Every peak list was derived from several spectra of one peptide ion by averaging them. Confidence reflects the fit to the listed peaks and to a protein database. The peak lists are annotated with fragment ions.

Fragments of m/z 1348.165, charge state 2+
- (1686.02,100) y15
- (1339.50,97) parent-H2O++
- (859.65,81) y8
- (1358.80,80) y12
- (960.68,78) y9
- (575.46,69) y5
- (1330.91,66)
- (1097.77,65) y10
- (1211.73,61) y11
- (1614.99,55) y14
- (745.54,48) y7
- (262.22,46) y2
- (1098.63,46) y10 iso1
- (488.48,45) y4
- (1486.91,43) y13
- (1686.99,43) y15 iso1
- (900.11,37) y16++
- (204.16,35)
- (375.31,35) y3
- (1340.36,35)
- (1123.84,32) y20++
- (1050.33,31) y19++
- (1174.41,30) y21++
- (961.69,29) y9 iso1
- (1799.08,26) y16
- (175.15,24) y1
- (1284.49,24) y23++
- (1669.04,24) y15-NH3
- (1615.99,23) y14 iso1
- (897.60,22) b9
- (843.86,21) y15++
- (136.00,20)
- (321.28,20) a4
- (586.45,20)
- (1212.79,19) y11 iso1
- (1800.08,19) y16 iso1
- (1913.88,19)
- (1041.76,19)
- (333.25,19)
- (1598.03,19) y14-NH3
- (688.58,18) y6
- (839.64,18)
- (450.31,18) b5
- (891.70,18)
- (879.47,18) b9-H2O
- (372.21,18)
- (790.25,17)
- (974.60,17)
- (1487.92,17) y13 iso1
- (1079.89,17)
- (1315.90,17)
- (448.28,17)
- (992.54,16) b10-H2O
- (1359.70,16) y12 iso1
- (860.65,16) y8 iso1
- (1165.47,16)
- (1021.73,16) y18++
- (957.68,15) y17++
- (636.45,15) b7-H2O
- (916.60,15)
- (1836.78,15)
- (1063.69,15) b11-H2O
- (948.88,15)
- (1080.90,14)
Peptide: GAGYTFGQDIAQQFNHTNGLSLISR
P(correct): 99%
Mods: none
Explained intensity: 78%
Bonds covered: 22 of 24
Residues whose order the peaks leave open: G1-A2, G3-Y4

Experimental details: The specimen is from Zea mays. The fragmentation method was HCD. The fragment scans are low resolution (about ±0.5 m/z).